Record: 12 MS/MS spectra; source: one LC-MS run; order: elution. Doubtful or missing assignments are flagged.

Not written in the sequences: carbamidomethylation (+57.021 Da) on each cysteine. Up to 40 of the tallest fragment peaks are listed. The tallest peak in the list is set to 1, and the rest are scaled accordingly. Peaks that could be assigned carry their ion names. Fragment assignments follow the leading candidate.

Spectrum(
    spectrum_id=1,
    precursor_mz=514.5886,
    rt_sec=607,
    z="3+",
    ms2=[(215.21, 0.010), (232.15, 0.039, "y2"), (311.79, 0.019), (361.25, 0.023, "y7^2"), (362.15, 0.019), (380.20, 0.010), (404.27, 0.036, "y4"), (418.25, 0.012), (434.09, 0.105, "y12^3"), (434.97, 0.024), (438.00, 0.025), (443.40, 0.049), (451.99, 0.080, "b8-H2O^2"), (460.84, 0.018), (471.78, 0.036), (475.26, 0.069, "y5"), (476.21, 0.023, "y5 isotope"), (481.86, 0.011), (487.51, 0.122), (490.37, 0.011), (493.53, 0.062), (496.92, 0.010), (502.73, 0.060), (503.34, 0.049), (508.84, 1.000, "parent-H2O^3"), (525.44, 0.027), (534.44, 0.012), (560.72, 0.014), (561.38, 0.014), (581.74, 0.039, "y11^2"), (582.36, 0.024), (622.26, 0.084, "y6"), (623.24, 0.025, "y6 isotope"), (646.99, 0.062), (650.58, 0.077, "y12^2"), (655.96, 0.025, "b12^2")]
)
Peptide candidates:
1. EIHKAQNVM[Oxidation]AGN[Deamidated]GR, 98%
Modifications: oxidation on M9 and deamidation on N12
Molecular formula: C62H104N22O22S
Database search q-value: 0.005

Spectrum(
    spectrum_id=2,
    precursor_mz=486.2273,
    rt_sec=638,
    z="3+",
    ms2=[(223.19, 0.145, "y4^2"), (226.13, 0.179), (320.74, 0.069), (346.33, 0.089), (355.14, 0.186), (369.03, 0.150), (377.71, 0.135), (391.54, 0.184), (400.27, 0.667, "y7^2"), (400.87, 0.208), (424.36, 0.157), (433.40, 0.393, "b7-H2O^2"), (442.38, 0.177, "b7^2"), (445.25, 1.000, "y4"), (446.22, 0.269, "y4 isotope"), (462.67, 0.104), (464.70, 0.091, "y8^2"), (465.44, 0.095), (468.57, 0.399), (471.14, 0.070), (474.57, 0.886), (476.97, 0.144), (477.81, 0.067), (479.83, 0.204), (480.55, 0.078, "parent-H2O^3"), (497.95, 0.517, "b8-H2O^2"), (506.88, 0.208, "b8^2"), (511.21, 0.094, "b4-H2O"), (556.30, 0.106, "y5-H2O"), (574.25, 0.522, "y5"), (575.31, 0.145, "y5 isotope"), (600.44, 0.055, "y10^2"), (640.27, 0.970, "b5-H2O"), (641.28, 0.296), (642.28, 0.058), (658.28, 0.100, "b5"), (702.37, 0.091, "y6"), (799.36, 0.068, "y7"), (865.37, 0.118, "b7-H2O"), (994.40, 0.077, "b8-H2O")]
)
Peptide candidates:
1. EQRDEPQEPSNK, 99%
Modifications: none
Molecular formula: C58H93N19O25
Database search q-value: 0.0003

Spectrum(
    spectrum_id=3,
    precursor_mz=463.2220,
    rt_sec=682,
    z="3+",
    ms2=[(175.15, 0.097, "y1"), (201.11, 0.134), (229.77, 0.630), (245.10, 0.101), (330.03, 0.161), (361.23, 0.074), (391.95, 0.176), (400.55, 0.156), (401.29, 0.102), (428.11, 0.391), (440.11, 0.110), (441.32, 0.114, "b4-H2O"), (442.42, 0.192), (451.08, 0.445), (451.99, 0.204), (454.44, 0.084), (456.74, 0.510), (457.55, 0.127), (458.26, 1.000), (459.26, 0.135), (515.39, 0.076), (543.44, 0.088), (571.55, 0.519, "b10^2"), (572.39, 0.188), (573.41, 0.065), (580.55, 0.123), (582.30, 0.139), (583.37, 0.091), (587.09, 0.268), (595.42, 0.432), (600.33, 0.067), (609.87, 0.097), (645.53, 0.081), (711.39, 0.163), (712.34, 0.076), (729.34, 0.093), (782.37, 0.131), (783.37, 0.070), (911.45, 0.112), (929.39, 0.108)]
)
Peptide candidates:
1. CNAIINEDPNAR picked at isotope +1, 25%
2. LCSPLSEPGDPSK picked at isotope +1, 15%
More than one sequence is compatible with the scan.

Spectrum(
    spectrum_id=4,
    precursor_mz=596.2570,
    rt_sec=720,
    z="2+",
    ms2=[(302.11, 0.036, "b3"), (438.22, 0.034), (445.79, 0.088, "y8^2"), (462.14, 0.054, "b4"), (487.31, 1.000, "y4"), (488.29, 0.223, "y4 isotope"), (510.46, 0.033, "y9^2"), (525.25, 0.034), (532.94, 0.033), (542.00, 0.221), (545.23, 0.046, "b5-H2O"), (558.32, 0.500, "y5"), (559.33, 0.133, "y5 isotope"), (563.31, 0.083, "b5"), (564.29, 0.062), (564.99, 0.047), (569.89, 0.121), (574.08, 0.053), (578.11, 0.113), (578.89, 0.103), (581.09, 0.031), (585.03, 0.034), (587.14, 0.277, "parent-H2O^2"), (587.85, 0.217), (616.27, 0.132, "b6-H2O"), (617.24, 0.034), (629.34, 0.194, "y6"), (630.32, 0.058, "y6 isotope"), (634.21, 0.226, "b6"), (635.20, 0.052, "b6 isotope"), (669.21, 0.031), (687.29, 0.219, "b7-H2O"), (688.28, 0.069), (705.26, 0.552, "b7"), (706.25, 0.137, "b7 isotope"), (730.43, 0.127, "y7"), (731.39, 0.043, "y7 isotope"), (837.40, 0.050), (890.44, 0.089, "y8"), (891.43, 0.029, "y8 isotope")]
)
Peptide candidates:
1. DGECTAAPTNR, 99%
Modifications: only the fixed ones
Molecular formula: C45H74N16O20S
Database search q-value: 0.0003

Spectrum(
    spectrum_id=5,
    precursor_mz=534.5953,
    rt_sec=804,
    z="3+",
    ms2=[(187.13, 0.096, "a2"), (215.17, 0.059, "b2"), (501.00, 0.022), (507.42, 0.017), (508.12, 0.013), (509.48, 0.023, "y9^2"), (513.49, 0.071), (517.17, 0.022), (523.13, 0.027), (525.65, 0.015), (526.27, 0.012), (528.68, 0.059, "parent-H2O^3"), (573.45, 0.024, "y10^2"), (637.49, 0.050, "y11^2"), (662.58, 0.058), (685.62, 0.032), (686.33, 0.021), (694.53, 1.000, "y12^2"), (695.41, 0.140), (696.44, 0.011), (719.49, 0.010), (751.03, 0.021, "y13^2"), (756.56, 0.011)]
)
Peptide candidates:
1. TLNKQGM[Oxidation]MM[Dioxidation]SIATK, 15%
2. TLNKQGM[Oxidation]M[Dioxidation]MSIATK, 10%
3. TLNKQGMM[Oxidation]M[Dioxidation]SIATK, 10%
Localization is not certain.

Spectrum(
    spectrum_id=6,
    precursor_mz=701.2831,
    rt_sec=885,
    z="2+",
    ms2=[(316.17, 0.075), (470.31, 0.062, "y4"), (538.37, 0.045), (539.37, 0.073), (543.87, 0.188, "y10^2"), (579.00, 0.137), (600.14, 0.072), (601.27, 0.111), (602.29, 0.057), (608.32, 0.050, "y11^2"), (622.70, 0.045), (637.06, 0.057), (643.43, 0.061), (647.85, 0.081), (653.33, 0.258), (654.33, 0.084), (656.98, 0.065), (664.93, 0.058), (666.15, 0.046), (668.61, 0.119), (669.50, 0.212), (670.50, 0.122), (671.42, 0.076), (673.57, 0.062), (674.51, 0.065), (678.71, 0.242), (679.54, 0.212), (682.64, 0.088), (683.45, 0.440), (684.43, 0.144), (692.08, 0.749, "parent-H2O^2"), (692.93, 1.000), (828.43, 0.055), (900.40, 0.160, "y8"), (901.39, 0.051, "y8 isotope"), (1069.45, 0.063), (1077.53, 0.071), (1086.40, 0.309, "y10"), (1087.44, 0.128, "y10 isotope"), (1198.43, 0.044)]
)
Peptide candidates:
1. WEGEGEEDHEGK, 99%
Modifications: none
Molecular formula: C58H80N16O25
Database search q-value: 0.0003

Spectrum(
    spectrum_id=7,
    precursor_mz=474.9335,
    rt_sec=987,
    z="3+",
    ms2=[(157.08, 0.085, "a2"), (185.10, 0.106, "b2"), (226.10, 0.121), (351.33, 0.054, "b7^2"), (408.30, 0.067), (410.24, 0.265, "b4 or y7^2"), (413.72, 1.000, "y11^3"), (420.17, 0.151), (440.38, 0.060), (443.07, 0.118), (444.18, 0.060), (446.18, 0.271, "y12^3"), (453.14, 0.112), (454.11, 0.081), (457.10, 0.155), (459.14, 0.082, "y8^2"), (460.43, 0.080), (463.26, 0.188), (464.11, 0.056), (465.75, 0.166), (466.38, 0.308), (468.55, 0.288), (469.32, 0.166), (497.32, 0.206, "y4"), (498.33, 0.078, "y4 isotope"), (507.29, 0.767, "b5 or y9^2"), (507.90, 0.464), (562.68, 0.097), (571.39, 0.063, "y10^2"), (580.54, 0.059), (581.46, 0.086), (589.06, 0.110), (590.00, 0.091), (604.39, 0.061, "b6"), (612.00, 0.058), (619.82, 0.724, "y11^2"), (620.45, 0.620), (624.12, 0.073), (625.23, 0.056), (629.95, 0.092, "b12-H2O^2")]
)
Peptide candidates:
1. SPPQPPPPQPPRK, 99%
Modifications: none
Molecular formula: C65H103N19O17
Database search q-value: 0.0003

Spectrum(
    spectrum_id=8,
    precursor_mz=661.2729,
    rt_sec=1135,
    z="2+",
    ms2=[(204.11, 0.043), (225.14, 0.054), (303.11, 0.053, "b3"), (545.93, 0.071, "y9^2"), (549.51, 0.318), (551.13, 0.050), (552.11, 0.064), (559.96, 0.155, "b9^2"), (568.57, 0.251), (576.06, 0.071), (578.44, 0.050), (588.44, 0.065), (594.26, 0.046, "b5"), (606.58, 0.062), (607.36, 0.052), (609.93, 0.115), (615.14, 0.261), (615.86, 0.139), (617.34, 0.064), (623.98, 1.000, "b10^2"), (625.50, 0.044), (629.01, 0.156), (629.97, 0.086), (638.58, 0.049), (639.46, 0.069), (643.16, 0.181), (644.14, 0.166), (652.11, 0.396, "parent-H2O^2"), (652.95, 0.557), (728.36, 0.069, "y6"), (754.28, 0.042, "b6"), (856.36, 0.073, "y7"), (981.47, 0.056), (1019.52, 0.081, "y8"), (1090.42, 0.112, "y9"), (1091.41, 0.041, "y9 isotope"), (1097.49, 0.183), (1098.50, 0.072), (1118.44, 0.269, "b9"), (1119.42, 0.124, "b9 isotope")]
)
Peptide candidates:
1. ACAYQCHNLQG, 99%
Modifications: only the fixed ones
Molecular formula: C53H80N18O18S2
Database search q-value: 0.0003

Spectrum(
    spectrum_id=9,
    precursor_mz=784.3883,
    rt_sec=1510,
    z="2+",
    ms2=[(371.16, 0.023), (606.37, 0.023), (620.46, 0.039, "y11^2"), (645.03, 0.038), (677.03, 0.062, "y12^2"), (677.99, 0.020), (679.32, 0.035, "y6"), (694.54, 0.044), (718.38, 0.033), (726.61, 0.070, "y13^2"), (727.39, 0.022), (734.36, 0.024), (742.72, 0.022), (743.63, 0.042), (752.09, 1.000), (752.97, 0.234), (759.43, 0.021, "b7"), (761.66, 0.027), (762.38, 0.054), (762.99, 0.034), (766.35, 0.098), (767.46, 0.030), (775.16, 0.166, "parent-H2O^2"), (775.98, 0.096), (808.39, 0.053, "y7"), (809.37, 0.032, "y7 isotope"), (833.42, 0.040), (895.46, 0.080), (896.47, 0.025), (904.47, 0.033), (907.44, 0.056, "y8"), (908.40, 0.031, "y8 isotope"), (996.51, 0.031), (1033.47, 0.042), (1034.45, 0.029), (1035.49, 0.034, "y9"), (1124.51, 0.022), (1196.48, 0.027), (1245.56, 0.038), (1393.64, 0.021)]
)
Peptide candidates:
1. DVLGM[Oxidation]KVESCSVAR picked at isotope +1, 99%
Modifications: oxidation on M5
Molecular formula: C63H111N19O23S2

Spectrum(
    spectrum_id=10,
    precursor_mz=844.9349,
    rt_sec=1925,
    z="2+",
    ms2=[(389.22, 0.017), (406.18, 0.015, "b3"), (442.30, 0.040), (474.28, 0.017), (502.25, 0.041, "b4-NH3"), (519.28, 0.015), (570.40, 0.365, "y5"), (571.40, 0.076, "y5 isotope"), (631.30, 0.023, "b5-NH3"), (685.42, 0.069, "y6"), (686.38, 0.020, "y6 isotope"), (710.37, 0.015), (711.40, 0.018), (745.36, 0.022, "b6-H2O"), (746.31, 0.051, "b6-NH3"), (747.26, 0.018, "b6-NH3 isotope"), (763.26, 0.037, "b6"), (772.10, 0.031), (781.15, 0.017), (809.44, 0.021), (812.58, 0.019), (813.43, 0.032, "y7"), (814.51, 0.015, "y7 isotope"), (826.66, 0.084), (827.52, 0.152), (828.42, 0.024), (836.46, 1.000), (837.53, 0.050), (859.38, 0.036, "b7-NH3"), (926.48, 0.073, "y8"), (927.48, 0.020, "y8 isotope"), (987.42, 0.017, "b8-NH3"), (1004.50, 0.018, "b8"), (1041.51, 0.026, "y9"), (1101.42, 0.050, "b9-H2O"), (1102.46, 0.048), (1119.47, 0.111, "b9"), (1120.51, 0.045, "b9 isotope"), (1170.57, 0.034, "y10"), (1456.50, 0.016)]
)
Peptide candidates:
1. QNYIEDLQN[Deamidated]GPIRK, 99%
Modifications: deamidation on N9
Molecular formula: C73H117N21O25
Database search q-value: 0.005

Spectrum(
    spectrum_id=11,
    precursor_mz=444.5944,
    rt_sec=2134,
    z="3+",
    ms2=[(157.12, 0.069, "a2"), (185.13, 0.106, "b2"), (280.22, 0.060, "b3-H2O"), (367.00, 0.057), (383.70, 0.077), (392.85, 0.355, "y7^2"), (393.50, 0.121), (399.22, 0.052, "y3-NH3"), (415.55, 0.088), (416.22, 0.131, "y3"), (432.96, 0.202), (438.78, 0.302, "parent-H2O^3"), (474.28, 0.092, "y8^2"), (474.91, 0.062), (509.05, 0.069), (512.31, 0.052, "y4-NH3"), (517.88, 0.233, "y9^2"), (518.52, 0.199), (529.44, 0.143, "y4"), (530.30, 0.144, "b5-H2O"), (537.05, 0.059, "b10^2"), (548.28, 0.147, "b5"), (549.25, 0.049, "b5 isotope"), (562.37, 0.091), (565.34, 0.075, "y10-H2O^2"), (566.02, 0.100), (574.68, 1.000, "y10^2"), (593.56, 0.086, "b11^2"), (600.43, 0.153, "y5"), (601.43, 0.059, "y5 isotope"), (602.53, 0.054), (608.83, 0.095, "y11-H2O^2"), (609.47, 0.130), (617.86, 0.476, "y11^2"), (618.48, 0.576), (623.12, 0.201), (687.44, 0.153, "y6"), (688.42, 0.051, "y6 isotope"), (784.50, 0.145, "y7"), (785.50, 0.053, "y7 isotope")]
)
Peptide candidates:
1. PSLSYPSALRLK, 99%
Modifications: none
Molecular formula: C61H102N16O17
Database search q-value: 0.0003

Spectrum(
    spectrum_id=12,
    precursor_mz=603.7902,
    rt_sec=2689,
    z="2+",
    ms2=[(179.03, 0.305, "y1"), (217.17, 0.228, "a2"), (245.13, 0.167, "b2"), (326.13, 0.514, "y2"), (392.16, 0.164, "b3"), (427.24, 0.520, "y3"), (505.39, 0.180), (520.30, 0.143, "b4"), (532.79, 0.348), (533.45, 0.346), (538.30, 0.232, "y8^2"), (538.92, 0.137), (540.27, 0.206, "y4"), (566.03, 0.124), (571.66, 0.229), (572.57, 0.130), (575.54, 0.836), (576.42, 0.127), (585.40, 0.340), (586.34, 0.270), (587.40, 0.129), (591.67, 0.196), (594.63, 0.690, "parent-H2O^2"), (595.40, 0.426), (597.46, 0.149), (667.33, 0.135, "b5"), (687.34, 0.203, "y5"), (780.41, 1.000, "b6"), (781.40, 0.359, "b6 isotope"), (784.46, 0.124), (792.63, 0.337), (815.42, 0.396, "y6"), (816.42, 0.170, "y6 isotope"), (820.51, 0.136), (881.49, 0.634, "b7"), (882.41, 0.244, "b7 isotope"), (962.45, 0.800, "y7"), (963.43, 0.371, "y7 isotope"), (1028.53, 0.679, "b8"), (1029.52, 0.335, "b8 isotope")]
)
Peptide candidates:
1. MLM[Oxidation]KFLTFC, 99%
Modifications: oxidation on M3
Molecular formula: C55H87N11O13S3
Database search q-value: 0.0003

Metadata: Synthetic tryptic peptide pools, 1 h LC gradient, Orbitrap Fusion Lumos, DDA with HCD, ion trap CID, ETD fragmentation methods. Sample conditions: run type: standard; material: synthetic tryptic peptide pool. Method used for fragmentation: CID. The fragment scans are low resolution (about ±0.5 m/z). Material: synthetic peptides.